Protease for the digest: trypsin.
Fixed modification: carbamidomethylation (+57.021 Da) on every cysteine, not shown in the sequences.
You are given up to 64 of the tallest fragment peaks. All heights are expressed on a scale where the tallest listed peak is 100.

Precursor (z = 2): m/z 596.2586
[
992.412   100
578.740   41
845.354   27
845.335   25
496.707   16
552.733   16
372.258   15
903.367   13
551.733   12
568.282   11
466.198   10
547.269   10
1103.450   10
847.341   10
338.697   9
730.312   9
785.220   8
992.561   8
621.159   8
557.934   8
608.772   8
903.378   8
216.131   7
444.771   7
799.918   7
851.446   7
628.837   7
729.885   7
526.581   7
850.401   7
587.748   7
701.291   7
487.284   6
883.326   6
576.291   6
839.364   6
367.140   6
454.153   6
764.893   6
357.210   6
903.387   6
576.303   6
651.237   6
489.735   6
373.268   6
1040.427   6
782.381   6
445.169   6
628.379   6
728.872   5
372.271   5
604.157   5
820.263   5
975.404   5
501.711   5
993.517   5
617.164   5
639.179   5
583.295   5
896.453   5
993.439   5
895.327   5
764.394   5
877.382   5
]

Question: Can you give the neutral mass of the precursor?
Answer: 1190.503 Da = 2 × (m/z − 1.00728).

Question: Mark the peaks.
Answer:
372.258	y3
445.169	b4-NH3
487.284	y4
496.707	y7^2
547.269	p-H3PO4^2
551.733	y8-H2O^2
621.159	internal-FDY(+79.97)D
730.312	y5
845.335	y6
992.412	y7

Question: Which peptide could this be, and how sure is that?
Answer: AQFDY(+79.97)DPKK, 0.99

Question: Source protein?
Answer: 55 kDa erythrocyte membrane protein (MPP1, Q00013), residues 165 to 173.